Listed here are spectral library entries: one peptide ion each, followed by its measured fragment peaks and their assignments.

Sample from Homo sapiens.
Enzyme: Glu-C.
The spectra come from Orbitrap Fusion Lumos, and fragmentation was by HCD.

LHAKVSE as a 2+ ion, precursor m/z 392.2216
72.081	27	imm(V)
84.045	11	imm(E-H2O)
84.081	31	imm(K-NH3)
86.097	45	imm(L/I)
88.040	8	?
102.055	16	imm(E)
110.072	45	imm(H)
129.103	67	?
130.050	14	y1-H2O
148.061	44	y1
149.024	6	?
166.061	33	?
178.134	12	?
178.257	8	?
186.124	14	?
200.140	30	internal-AK
209.104	16	internal-HA
217.082	10	y2-H2O
223.156	24	a2
234.124	28	?
235.093	30	y2
248.156	13	?
251.151	54	b2
253.148	6	?
256.166	7	?
262.154	7	?
271.159	13	?
281.198	12	?
299.208	21	internal-AKV
322.188	11	b3
326.675	14	y6-H2O++
334.161	6	y3
335.680	100	y6++
337.199	8	internal-HAK
418.257	13	?
436.268	8	internal-HAKV
462.257	11	y4
480.782	6	?
533.294	32	y5
670.352	8	y6
Confidence in the match: high, 99%

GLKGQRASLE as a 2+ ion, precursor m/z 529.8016
84.045	4	imm(E-H2O)
84.082	15	imm(K-NH3)
86.097	16	imm(L/I)
102.056	4	imm(E)
110.072	3	?
129.095	3	?
129.098	5	?
129.103	100	?
130.051	3	y1-H2O
136.077	5	?
143.119	33	a2
148.062	19	y1
171.114	7	b2
178.259	6	?
245.115	17	?
261.147	6	y2
357.228	4	?
371.225	6	?
382.140	4	?
399.166	4	?
399.737	7	b8++
436.240	9	y8-NH3++
442.282	15	?
444.753	51	y8++
456.279	9	b9++
512.249	3	?
512.288	5	?
513.235	3	?
520.800	3	prec-H2O++
521.299	5	?
575.320	4	y5
613.348	4	?
703.380	7	y6
741.443	4	?
760.402	90	y7
785.433	4	?
798.466	5	b8
813.428	9	?
888.498	28	y8
911.550	5	b9
Confidence in the match: high, 99%